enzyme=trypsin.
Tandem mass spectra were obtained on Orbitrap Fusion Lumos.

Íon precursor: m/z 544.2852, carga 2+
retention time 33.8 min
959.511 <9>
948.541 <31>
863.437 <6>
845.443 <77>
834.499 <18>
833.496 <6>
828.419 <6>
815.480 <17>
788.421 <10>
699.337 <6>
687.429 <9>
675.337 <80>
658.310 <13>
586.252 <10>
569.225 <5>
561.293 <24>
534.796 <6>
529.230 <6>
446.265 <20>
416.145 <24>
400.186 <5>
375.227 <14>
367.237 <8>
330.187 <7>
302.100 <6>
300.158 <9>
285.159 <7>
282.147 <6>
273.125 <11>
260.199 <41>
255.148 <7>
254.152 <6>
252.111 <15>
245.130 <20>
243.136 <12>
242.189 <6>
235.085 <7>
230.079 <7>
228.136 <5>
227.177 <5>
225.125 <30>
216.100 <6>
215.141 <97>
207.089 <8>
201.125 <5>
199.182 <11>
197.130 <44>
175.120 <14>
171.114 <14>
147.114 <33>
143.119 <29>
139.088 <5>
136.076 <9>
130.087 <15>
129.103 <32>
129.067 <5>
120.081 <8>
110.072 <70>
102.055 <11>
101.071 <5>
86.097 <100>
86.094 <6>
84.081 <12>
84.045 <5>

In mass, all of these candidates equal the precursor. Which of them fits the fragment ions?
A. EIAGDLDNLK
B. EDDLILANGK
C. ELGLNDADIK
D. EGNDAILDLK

Option C: ELGLNDADIK. b and y ions matched: 4 for A, 1 for B, 10 for C and 4 for D.

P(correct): 0.99
Fragment matches: [(147.11, "y1"), (260.20, "y2"), (375.23, "y3"), (446.27, "y4"), (561.29, "y5"), (675.34, "y6"), (788.42, "y7"), (845.44, "y8"), (243.14, "b2"), (300.16, "b3"), (129.10, "y1-H2O"), (130.09, "y1-NH3"), (242.19, "y2-H2O"), (658.31, "y6-NH3"), (828.42, "y8-NH3"), (225.13, "b2-H2O"), (282.15, "b3-H2O"), (102.06, "a1"), (215.14, "a2"), (143.12, "internal LG-CO"), (171.11, "internal LG"), (228.14, "internal LN"), (230.08, "internal ND"), (285.16, "internal GLN"), (302.10, "internal DAD"), (400.19, "internal GLND"), (416.15, "internal NDAD"), (84.05, "imm. E-H2O"), (84.08, "imm. K-NH3"), (86.10, "imm. L/I")]